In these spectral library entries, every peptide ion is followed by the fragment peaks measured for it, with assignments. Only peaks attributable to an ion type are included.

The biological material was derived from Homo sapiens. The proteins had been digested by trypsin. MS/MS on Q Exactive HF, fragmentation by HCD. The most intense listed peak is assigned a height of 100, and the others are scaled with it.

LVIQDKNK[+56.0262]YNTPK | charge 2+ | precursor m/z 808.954
129.1028 21 y(1)-H2O
147.1139 15 y(1)
185.1654 83 a(2)
213.1604 99 b(2)
226.1548 20 y(2)-H2O
242.1507 25 internal IQ
244.1663 100 y(2)
326.2437 14 b(3)
345.2143 16 y(3)
357.1769 20 internal IQD
459.2603 11 y(4)
622.3223 19 y(5)
637.3301 19 y(10)-H2O^2+
637.8243 27 y(10)-NH3^2+
646.3394 18 y(10)^2+
693.8794 12 y(11)-H2O^2+
702.8795 70 y(11)^2+
752.4153 11 y(12)^2+
752.9153 15 y(12)^2+ isotope
799.9542 36 p-H2O^2+
806.4434 12 y(6)
920.4787 38 y(7)
1048.5831 28 y(8)
1163.6083 56 y(9)
1291.6724 31 y(10)
1404.7578 28 y(11)
Match probability: 0.90

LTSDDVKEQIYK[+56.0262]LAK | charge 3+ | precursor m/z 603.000
129.1026 100 y(1)-H2O
130.0874 25 y(1)-NH3
136.0757 22 immonium Y
147.1129 47 y(1)
187.1445 82 a(2)
197.1288 28 b(2)-H2O
215.1397 46 b(2)
218.1500 33 y(2)
318.0936 45 internal SDD
331.2343 27 y(3)
515.3606 21 y(4)
588.8541 32 y(9)^2+
638.3941 25 y(10)^2+
678.4269 34 y(5)
695.9006 17 y(11)^2+
753.4101 17 y(12)^2+
791.5015 28 y(6)
796.9319 80 y(13)^2+
847.4559 60 y(14)^2+
919.5662 31 y(7)
1048.6069 71 y(8)
1176.7012 33 y(9)
Match probability: 0.90